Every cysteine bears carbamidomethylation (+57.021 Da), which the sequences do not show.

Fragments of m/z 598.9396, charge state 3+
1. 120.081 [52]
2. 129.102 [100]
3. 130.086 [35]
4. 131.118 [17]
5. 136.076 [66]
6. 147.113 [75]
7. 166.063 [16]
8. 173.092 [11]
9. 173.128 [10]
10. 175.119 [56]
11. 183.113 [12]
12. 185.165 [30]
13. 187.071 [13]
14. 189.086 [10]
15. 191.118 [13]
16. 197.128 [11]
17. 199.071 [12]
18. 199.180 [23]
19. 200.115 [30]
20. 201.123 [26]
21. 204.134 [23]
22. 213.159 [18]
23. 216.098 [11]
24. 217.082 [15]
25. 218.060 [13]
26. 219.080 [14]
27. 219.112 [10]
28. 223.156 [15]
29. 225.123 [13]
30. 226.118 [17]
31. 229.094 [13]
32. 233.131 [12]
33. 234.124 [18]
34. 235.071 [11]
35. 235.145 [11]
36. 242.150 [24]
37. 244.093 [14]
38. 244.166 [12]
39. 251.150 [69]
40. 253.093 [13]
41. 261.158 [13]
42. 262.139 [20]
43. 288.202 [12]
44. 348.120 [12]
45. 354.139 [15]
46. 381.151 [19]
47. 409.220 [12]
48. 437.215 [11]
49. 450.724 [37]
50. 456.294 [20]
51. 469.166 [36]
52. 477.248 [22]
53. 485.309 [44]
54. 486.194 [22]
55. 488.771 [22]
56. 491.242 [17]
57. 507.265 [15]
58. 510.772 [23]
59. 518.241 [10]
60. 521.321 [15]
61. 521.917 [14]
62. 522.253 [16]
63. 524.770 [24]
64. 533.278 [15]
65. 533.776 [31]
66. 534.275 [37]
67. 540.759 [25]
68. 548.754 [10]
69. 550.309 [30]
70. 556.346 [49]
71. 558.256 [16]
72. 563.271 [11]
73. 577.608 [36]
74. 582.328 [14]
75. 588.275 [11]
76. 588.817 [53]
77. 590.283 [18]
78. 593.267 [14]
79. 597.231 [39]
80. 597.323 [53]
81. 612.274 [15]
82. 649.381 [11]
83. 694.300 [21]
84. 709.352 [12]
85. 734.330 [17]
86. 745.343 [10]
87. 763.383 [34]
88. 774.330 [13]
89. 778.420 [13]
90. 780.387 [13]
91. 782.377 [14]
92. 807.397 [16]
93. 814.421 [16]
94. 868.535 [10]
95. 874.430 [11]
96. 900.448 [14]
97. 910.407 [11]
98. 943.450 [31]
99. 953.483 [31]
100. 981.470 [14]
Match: [+43.0058]-RPAEDM[+15.9949]EEEQAFKR
Match confidence: 0.35
Could also be: nothing close
Neutral mass: 1793.797 Da
Interpreted peaks: 175.12 -> y1, 521.32 -> y4, 649.38 -> y5, 778.42 -> y6, 200.12 -> b1, 612.27 -> b5, 577.61 -> parent-CH4SO^3+, 593.27 -> parent-NH3^3+, 120.08 -> imm. F

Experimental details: The sample derives from Homo sapiens. Sample details: strain: SUM159; material: cancer cells; resistance: MZ1-resistant; extract: total proteome. Digest: trypsin. Peptides were fragmented with HCD.